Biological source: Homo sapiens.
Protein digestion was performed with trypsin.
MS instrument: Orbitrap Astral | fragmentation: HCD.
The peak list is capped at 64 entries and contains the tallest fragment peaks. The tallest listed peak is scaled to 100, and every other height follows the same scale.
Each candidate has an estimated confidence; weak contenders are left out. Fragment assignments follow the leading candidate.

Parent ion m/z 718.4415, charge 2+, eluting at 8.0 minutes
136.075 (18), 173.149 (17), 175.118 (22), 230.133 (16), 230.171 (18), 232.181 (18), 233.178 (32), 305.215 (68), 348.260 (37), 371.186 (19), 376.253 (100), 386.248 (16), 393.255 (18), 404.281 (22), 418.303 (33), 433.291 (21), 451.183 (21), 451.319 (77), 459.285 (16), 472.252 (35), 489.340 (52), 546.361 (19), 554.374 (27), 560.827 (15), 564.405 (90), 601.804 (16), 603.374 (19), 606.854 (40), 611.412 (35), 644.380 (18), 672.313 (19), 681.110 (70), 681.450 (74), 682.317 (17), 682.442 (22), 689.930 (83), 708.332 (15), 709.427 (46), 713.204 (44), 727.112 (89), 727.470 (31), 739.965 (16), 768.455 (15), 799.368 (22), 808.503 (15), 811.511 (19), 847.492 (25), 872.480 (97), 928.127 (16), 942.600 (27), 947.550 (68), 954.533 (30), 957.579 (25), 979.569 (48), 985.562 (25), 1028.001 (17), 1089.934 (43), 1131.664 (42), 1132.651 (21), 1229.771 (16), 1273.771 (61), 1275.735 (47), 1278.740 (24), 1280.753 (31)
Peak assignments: {"y1 +K(+304.21)": 451.319, "y2 +L": 564.405, "y3 +Y": 727.470, "y5 +GY": 947.550, "b1 +(+304.21)-A": 376.253, "b2 +I": 489.340, "b3 +G": 546.361, "b4 +Y": 709.427, "b5 +Y": 872.480, "b6 +L": 985.562, "a1": 348.260, "a6": 957.579, "immonium Y": 136.075, "intact tag": 305.215}
Leading candidate: (+304.21)-AIGYYLK(+304.21) (confidence 0.98)
Matched intensity: 34% | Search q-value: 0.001 | Observed mass: 1434.868 Da | Order not shown by the fragments: none